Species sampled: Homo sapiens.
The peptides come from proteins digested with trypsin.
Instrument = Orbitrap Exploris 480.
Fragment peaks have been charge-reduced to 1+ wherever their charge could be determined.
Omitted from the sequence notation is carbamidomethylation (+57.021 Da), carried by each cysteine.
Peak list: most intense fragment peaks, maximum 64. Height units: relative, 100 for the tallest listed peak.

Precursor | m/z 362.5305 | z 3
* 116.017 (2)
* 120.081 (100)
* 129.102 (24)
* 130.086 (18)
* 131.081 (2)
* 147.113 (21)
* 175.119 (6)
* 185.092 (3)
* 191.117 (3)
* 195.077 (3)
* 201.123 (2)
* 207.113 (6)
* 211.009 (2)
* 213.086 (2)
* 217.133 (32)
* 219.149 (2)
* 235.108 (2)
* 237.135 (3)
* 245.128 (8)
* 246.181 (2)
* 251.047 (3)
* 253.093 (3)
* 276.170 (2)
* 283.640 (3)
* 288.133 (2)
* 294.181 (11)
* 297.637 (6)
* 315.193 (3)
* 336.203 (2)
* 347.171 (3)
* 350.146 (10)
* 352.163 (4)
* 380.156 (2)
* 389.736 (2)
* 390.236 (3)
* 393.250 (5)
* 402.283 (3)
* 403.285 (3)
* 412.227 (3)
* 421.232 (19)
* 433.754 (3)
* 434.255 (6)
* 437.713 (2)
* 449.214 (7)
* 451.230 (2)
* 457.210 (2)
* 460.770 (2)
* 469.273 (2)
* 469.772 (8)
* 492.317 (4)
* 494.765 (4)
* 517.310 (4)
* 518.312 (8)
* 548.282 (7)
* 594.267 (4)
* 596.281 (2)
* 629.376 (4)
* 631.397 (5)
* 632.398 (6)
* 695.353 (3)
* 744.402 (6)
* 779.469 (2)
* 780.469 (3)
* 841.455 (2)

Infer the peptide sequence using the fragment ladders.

The precursor ion (m/z 362.5305, charge 3+) has a neutral mass of 1084.570 Da.

y ions read from the C-terminal end; the starting point is water plus a proton (19.018):
y1 147.113: +128.095 = K
y2 294.181: +147.068 = F
y3 393.250: +99.069 = V
y4 492.317: +99.067 = V
y5 629.376: +137.059 = H
y6 744.402: +115.026 = D
y7 841.455: +97.053 = P
Last y ion to MH+: 244.12 = a gap that may be F + P, or L/I + M (this step gives no order)

Starting from a proton (1.007), the b series reads from the N-terminus:
b2 245.128: +244.121 = a gap that may be F + P, or L/I + M (this step gives no order)
b4 457.210: +212.082 = a gap that may be D + P (this step gives no order)
b5 594.267: +137.057 = H

Partial sequence: [gap 244.121]PDHVVFK.

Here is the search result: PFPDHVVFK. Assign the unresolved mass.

The gap of 244.121 is PF, calculated 244.121.
Calculated mass 1084.571 Da; observed 1084.570 Da.

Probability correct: 99%
Ion assignments: imm(F) (120.08) | y1-H2O (129.10) | y1-NH3 (130.09) | y1 (147.11) | internal PD-CO (185.09) | internal PD (213.09) | a2 (217.13) | internal HV (237.14) | b2 (245.13) | internal DH (253.09) | y2-H2O (276.17) | y2 (294.18) | b5 2+ (297.64) | y5 2+ (315.19) | internal HVV (336.20) | b6 2+ (347.17) | internal PDH (350.15) | internal DHV (352.16) | y3 (393.25) | y7-H2O 2+ (412.23) | y7 2+ (421.23) | internal PDHV (449.21) | internal DHVV (451.23) | b4 (457.21) | y4 (492.32) | y8 2+ (494.77) | internal PDHVV (548.28) | b5 (594.27) | y5 (629.38) | internal PDHVVF (695.35) | y6 (744.40) | y7 (841.46)